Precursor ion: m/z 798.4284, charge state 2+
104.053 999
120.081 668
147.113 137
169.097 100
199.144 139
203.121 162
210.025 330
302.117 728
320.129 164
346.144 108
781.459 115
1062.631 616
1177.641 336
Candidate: STMVDPAINLFFLK, highly likely, 90%
Modified residues: none
Formula: C75H118N16O20S
Theoretical neutral mass: 1594.8429 Da
Cleavages seen: 4 of 13
Source protein: Pre-mRNA-splicing regulator WTAP (WTAP, Q15007)
Position in protein: 110-123
Species: Homo sapiens
Measured neutral mass: 1594.842 Da
Order taken from the database: S1-M3, V4-D5, P6-I8, N9-L13
Assignments: M immonium (104.053); F immonium (120.081); y1 (147.113); internal PA (169.097); b3-H2O (302.117); b3 (320.129); internal MVD (346.144); y6 (781.459); y9 (1062.631)

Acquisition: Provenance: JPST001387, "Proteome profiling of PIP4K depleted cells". This sample is of Homo sapiens origin. The digesting enzyme was trypsin. The mass spectrometer used for acquisition was Q Exactive.